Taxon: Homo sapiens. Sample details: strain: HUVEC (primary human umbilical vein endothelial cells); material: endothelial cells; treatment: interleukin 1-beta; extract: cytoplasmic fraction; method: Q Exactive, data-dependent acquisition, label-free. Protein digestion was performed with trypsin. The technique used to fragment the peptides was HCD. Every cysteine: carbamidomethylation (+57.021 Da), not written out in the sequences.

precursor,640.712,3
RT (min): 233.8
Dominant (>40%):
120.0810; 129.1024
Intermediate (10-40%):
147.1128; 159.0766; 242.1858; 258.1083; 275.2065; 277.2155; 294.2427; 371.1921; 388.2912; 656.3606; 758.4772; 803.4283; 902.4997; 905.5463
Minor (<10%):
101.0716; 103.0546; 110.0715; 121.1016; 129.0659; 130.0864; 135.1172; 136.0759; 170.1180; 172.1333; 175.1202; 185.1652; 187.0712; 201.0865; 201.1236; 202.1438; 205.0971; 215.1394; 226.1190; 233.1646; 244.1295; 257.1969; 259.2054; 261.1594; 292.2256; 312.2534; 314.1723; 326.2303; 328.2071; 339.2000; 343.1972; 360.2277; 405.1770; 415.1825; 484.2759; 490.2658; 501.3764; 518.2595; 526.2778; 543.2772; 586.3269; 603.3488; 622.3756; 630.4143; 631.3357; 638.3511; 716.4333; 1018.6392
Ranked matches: {"N[Deamidated]AIDKLFVLFGAEILKK": "near certain"}
Modifications: deamidation on N1 | Theoretical neutral mass: 1919.1132 Da | Explained intensity: 68% | Cleavages seen: 13 of 16 | Protein: Transaldolase (TALDO1, P37837) | Protein positions: 82-98 | Protein's organism: Homo sapiens | Measured neutral mass: 1919.114 Da | Order taken from the database: N1-A2, I3-D4, G11-A12
Fragment ions:
ion	m/z
GA-CO internal	101.0716
immonium F	120.0810
GA internal	129.0659
y1-H2O	129.1024
y1-NH3	130.0864
y1	147.1128
a2	159.0766
b2	187.0712
AE internal	201.0865
FG internal	205.0971
LF-CO internal	233.1646
KL internal	242.1858
DK internal	244.1295
y2-H2O	257.1969
GAE internal	258.1083
LF internal	261.1594
y2	275.2065
AEI internal	314.1723
LFV internal	360.2277
GAEI internal	371.1921
y3	388.2912
FGAE internal	405.1770
b4	415.1825
y4	501.3764
b5	543.2772
y5	630.4143
b6-H2O	638.3511
b6	656.3606
y7	758.4772
b7	803.4283
b8	902.4997
y8	905.5463